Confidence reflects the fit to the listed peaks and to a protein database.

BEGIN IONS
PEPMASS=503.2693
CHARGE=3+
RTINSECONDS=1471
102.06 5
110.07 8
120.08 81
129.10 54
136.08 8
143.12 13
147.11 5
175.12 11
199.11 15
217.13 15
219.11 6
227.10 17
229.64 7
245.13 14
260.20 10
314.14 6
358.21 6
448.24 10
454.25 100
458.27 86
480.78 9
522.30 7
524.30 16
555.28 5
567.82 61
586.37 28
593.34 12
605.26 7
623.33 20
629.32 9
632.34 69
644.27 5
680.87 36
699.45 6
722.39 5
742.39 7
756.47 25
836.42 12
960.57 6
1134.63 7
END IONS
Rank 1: FPESSGFGIKPVSR
Est. probability: 99%
Mods: none
Molecular formula: C69H106N18O20
Precursor error: +2.0 ppm
Source protein: Isocitrate dehydrogenase [NADP] (Amuc_1880, B2UN83)
Organism: Akkermansia muciniphila
Order taken from the database: P11-S13
Identified fragments: 102.06 E immonium, 120.08 F immonium, 175.12 y1, 199.11 internal PE-CO, 217.13 a2, 227.10 internal PE, 229.64 y4^2+, 245.13 b2, 314.14 internal PES, 454.25 y13^3+, 458.27 y4, 480.78 y9^2+, 524.30 y10^2+, 567.82 y11^2+, 586.37 y5, 605.26 b6, 623.33 y12-H2O^2+, 632.34 y12^2+, 680.87 y13^2+, 699.45 y6, 756.47 y7, 960.57 y9, 1134.63 y11

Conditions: The sample was sourced from Akkermansia muciniphila ATCC BAA-835. The sample: strain: MucT (ATCC BAA-835); material: cells; medium: basal medium; treatment: vehicle control; time: 12 h. Cleavage enzyme: trypsin. Data were collected with HCD fragmentation on Orbitrap Exploris 480.